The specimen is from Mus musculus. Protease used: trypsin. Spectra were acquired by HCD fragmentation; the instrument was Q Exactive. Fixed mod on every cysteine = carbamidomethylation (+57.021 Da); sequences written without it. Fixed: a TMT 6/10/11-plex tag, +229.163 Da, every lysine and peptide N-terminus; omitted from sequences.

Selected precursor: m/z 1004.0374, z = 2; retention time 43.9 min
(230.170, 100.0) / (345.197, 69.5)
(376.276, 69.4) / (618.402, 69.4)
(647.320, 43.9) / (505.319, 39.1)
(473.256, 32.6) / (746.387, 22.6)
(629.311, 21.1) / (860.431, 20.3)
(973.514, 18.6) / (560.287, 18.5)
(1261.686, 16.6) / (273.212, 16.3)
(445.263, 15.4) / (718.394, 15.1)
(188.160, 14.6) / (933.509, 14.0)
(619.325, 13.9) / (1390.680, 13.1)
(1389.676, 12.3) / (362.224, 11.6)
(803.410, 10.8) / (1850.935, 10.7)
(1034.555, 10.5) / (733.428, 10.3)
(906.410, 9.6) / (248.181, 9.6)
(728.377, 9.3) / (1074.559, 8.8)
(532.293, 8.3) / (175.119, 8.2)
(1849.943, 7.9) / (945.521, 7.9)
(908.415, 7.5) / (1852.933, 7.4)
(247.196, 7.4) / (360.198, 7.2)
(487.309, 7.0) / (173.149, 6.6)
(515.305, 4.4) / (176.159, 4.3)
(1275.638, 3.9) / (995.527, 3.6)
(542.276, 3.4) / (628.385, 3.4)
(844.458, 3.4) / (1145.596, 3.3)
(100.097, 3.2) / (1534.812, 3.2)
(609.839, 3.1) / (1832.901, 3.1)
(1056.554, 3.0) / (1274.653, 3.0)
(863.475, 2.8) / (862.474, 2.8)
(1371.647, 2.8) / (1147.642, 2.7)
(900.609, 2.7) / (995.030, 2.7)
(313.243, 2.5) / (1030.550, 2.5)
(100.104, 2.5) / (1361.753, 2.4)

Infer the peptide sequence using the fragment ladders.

The 2+ precursor at m/z 1004.0374 corresponds to a neutral mass of 2006.060 Da.

In the y series, reading runs from the C-terminus and begins at water plus a proton (19.018):
y1 376.276: +357.258 = K(+229.16)
y2 505.319: +129.043 = E
y3 618.402: +113.083 = L/I
y4 733.428: +115.026 = D
y5 862.474: +129.046 = E
y6 933.509: +71.035 = A
y7 1034.555: +101.046 = T
y8 1147.642: +113.087 = L/I
y(n) 1261.686: +114.044 = perhaps N, or G + G
y(n) 1534.812: +273.126 = a gap consistent with C(+57.02) + L/I, or S + W
What is left from the last y ion to MH+: 472.26 = a gap consistent with D + Q, or E + N, or G + W, after taking off the terminal +229.16

b series (read from the N-terminus; start 1.007, a proton):
b1 345.197: +344.190 = D with the terminal +229.16
b2 473.256: +128.059 = Q
b3 560.287: +87.031 = S
b4 647.320: +87.033 = S
b5 746.387: +99.067 = V
b6 803.410: +57.023 = G
b7 860.431: +57.021 = G
b8 973.514: +113.083 = L/I
b9 1074.559: +101.045 = T
b10 1145.596: +71.037 = A
b11 1274.653: +129.057 = E
b12 1389.676: +115.023 = D
Step from the final b ion to the whole peptide (MH+ - H2O): 599.38 = a gap, left open

The peptide comes out as DQSSVGGLTAEDIEK, calculated mass 2006.057 Da. These steps cannot tell L from I.

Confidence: very strong
Fragment assignments:
m/z 230.170: intact tag
m/z 345.197: b1
m/z 376.276: y1
m/z 445.263: a2
m/z 473.256: b2
m/z 487.309: y2-18
m/z 505.319: y2
m/z 532.293: a3
m/z 542.276: b3-18
m/z 560.287: b3
m/z 618.402: y3
m/z 619.325: a4
m/z 629.311: b4-18
m/z 647.320: b4
m/z 718.394: a5
m/z 728.377: b5-18
m/z 733.428: y4
m/z 746.387: b5
m/z 803.410: b6
m/z 844.458: y5-18
m/z 860.431: b7
m/z 862.474: y5
m/z 863.475: y5+i
m/z 933.509: y6
m/z 945.521: a8
m/z 973.514: b8
m/z 995.030: prec-18^2
m/z 995.527: prec-17^2
m/z 1034.555: y7
m/z 1056.554: b9-18
m/z 1074.559: b9
m/z 1145.596: b10
m/z 1147.642: y8
m/z 1261.686: y10
m/z 1274.653: b11
m/z 1371.647: b12-18
m/z 1389.676: b12
m/z 1390.680: b12+i
m/z 1534.812: y13